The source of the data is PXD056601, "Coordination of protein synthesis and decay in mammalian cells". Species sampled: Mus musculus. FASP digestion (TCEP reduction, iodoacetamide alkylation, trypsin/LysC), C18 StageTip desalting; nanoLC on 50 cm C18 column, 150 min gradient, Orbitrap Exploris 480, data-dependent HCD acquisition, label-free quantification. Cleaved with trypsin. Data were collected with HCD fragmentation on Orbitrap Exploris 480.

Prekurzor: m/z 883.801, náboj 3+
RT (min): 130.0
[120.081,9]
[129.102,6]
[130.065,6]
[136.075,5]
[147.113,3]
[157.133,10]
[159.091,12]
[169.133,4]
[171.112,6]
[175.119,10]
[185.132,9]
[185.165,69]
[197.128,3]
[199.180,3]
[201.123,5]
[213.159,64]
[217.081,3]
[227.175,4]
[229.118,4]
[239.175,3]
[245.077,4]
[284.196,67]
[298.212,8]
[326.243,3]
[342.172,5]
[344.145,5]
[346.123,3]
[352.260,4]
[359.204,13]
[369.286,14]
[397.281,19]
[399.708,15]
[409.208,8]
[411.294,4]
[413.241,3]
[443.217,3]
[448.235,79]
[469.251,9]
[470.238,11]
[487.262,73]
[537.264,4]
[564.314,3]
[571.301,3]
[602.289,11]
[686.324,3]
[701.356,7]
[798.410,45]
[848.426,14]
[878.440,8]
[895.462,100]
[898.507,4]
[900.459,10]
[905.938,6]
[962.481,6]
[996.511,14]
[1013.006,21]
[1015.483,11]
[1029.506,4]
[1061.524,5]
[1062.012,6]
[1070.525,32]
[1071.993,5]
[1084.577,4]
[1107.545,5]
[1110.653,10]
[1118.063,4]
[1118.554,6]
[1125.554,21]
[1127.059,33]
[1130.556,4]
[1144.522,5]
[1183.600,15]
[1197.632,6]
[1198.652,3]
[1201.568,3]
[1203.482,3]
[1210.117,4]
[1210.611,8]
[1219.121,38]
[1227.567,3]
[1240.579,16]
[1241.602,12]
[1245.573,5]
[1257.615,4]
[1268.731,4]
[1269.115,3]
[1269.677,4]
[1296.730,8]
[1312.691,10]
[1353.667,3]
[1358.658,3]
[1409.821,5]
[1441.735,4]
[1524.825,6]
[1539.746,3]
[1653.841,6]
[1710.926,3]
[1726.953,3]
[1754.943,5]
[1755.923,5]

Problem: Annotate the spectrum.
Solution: y1+ +R = 175.119, y3+ +PS = 359.204, y4+ +Q = 487.262, y5+ +D = 602.289, y6+ +V = 701.356, y7+ +P = 798.410, y7++ = 399.708, y8+ +P = 895.462, y8++ = 448.235, y9+ +T = 996.511, y10+ +E = 1125.554, y11+ +D = 1240.579, y12+ +I = 1353.667, y13+ +W = 1539.746, y14++ +R = 848.426, y15++ +D = 905.938, y16++ +L = 962.481, y17++ +T = 1013.006, y18++ +D = 1070.525, y19++ +L = 1127.059, y20++ +L = 1183.600, y21++ +A = 1219.121, b2+ +LV = 213.159, b3+ +A = 284.196, b4+ +L = 397.281, b10+ = 1110.653, b11+ +W = 1296.730, b12+ +I = 1409.821, b15+ +DET = 1754.943, y4-H2O+ = 469.251, y4-NH3+ = 470.238, y8-NH3+ = 878.440, y10-H2O+ = 1107.545, y18-NH3++ = 1062.012, y19-H2O++ = 1118.063, y19-NH3++ = 1118.554, y21-H2O++ = 1210.117, y21-NH3++ = 1210.611, a2+ = 185.165, a4+ = 369.286, a11+ = 1268.731, int PV-CO = 169.133, int VA = 171.112, int PV = 197.128, int LL-CO = 199.180, int LD-CO = 201.123, int DT = 217.081, int LL = 227.175, int LD = 229.118, int DE = 245.077, int ALL = 298.212, int DET = 346.123, int PPVD = 409.208, int ALLD = 413.241, int PPVDQ = 537.264, int LDRW = 571.301, W immonium = 159.091

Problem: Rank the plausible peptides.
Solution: LVALLDTLDRWIDETPPVDQPSR
Estimated probability: 99%
Runners-up: none